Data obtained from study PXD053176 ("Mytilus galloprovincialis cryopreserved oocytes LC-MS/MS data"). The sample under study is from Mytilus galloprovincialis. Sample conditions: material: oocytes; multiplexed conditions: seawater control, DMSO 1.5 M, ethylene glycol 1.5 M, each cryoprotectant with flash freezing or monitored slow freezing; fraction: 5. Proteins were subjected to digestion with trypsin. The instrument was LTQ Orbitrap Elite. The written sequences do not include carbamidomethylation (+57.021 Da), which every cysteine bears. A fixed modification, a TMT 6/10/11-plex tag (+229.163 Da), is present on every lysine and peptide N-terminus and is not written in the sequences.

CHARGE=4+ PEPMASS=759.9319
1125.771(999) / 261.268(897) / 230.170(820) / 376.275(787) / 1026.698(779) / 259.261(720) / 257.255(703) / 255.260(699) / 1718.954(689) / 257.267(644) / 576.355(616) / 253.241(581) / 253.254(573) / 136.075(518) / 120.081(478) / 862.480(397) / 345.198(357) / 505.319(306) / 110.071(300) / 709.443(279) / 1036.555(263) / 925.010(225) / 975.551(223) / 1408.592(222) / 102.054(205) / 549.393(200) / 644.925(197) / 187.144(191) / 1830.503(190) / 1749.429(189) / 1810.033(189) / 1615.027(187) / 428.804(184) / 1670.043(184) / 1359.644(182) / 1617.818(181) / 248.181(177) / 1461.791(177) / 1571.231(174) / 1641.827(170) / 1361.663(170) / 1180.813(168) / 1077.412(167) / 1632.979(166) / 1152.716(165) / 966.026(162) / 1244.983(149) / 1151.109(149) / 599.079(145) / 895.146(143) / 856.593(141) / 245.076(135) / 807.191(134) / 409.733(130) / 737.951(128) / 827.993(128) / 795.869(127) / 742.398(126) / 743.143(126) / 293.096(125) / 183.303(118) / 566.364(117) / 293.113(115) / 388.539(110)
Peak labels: y(1) at 376.275 | y(2) at 505.319 | y(3) at 576.355 | y(6) at 862.480 | y(7) at 975.551 | b(4) at 856.593 | b(4) 2+ at 428.804 | b(6) at 1026.698 | b(7) at 1125.771 | b(8) 2+ at 644.925 | b(9) 2+ at 709.443 | b(10) 2+ at 737.951 | b(12) at 1718.954 | b(14)-H2O 2+ at 966.026 | imm. E at 102.054 | imm. Y at 136.075 | cleaved tag at 230.170
Possible peptides:
1) KGLVLGVYEGEDETLLTNAAEK (almost certain)
Modifications: only the fixed ones
Molecular formula: C127[13C]12H229N28[15N]3O43
Calculated mass: 3035.6999 Da
Precursor error: -0.5 ppm
Stretches of unproven order: K1-V4, L5-G6, E11-D12, E13-L15, T17-A19